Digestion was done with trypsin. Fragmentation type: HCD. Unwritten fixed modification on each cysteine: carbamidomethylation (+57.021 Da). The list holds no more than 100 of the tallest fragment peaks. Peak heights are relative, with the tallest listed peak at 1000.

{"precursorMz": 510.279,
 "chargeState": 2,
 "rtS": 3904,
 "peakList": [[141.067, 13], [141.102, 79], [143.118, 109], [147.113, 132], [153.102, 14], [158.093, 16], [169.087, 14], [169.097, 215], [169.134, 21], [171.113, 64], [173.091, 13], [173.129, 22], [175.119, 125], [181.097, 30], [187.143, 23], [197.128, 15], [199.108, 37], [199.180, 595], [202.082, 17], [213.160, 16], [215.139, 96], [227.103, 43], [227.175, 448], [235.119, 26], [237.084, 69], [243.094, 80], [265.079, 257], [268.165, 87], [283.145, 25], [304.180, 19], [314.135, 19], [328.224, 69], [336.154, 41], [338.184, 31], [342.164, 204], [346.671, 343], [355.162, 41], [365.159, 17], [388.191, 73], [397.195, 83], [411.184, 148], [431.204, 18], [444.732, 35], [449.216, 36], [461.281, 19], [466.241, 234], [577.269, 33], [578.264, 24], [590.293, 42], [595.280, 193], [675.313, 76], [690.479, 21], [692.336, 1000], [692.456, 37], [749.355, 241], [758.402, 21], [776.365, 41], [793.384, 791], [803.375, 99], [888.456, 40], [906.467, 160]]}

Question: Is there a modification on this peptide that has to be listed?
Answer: No.

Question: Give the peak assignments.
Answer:
- 692.336: y5
- 793.384: y6
- 199.180: a2
- 227.175: b2
- 346.671: y5^2+
- 466.241: y3
- 595.280: y4
- 906.467: y7
- 175.119: y1
- 215.139: LT internal
- 397.195: y6^2+
- 675.313: y5-NH3
- 388.191: y6-H2O^2+
- 328.224: b3
- 171.113: TP-CO internal
- 227.103: PE internal
- 355.162: PEQ internal
- 888.456: y7-H2O
- 199.108: TP internal
- 449.216: y3-NH3
- 444.732: y7-H2O^2+
- 577.269: y4-H2O
- 338.184: y2
- 181.097: TP-H2O internal
- 187.143: LT-CO internal
- 158.093: y1-NH3
- 197.128: LT-H2O internal

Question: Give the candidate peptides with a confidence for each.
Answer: ILTPEQYR
P(correct): 90%
Other contenders: LLTPEQYR (prob. 10%)

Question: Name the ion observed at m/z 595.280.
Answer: For m/z 595.280, the assignment is y4: the last 4 residues (EQYR), charge 1+.